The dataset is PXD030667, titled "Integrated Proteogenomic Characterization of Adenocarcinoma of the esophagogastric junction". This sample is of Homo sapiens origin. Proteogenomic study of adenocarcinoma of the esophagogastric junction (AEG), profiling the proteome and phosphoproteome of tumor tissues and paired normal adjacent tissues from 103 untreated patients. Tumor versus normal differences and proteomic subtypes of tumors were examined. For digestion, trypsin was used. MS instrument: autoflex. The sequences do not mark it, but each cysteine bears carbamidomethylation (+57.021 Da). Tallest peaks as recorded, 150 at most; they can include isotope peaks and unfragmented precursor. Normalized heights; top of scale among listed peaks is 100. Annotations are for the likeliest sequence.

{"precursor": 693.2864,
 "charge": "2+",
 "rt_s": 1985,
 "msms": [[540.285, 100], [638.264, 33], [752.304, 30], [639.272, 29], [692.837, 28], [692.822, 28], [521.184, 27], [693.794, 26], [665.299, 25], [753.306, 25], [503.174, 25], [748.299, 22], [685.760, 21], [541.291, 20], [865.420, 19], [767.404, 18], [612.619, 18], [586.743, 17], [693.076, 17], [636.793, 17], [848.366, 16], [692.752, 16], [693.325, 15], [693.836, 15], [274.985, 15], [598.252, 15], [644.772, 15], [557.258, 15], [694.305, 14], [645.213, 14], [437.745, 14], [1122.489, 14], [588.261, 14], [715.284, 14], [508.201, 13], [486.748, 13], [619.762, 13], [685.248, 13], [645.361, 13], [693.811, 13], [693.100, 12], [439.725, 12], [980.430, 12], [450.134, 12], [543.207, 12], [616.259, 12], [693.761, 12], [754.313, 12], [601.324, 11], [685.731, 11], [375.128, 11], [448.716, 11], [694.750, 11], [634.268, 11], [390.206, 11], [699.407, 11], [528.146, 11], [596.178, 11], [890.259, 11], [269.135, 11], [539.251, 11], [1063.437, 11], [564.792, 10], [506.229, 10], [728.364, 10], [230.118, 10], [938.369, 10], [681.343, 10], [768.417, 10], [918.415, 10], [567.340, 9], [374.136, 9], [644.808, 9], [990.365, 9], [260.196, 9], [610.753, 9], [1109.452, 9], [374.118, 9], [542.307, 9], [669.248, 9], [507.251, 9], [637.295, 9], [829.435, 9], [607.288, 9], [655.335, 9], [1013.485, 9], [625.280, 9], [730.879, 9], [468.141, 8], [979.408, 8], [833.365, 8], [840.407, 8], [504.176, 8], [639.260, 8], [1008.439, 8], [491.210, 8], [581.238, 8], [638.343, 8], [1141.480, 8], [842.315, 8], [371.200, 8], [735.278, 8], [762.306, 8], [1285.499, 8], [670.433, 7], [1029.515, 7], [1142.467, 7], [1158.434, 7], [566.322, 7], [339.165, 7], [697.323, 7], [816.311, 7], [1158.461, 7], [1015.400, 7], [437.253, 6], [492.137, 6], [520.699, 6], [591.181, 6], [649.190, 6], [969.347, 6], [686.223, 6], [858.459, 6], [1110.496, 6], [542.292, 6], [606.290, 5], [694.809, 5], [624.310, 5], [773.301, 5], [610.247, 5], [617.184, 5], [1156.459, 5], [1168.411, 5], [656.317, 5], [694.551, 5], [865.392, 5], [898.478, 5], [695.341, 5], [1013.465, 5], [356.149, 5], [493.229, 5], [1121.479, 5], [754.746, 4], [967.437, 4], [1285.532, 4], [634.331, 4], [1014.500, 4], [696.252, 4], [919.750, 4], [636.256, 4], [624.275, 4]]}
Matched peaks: y5 (638.26) | y6 (752.30) | y7 (865.39) | y9 (1109.45) | b4 (521.18) | b5 (634.27) | y5-H3PO4 (540.29) | y6-NH3 (735.28) | y7-H3PO4 (767.40) | y7-NH3 (848.37) | y10-H2O(2+) (619.76) | b3-H2O (374.14) | b4-H2O (503.17) | b5-H2O (616.26) | int. NPS(ph)A (450.13) | b4-H2O iso1 (504.18) | y5-H3PO4 iso1 (541.29) | y5-H3PO4 iso2 (542.29) | y6 iso1 (753.31) | y6 iso2 (754.31)
Putative peptide: EFDELNPS(ph)AQR, probable, 90%
Modifications: phosphorylation on S8 | Chemical formula: C55H85N16O24P | Theoretical neutral mass: 1384.5660 Da | Matched intensity: 23% | Backbone bonds with an ion: 4 of 10 | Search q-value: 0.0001 | Neutral mass: 1384.558 Da | Order taken from the database: E1-F2, D3-E4, P7-R11